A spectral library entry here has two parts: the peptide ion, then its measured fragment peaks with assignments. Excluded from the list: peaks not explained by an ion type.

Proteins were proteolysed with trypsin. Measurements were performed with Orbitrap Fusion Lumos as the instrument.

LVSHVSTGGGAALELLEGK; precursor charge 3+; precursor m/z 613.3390
(185.165, 88) (a2)
(186.124, 42) (y2-18)
(187.108, 51) (y2-17)
(199.181, 70) (internal LL-28)
(204.134, 271) (y2)
(213.160, 46) (b2)
(215.139, 105) (internal LE-28)
(225.098, 58) (internal SH)
(227.176, 75) (internal LL)
(237.135, 21) (internal HV)
(243.134, 245) (internal LE)
(300.155, 22) (internal LEG)
(314.172, 60) (internal ALE)
(315.167, 255) (y3-18)
(324.167, 102) (internal VSH)
(333.178, 252) (y3)
(338.208, 39) (internal LEL-18)
(356.219, 170) (internal LEL)
(409.256, 54) (a4)
(419.241, 31) (b4-18)
(427.256, 65) (internal ALEL)
(437.251, 167) (b4)
(446.262, 335) (y4)
(474.749, 22) (b11-18^2+)
(485.263, 38) (internal ELLE)
(508.325, 107) (a5)
(510.267, 28) (b12-18^2+)
(536.319, 262) (b5)
(559.346, 438) (y5)
(605.338, 44) (b6-18)
(607.331, 25) (prec-18^3+)
(623.352, 94) (b6)
(670.378, 206) (y6-18)
(688.389, 857) (y6)
(706.387, 86) (b7-18)
(724.399, 48) (b7)
(763.405, 42) (b8-18)
(781.422, 47) (b8)
(801.473, 601) (y7)
(838.442, 103) (b9)
(872.509, 461) (y8)
(877.450, 67) (b10-18)
(895.464, 1000) (b10)
(943.546, 48) (y9)
(948.491, 51) (b11-18)
(966.501, 803) (b11)
(1009.541, 43) (a12)
(1019.528, 41) (b12-18)
(1037.538, 666) (b12)
(1150.621, 46) (b13)
(1279.662, 58) (b14)
How sure: 99%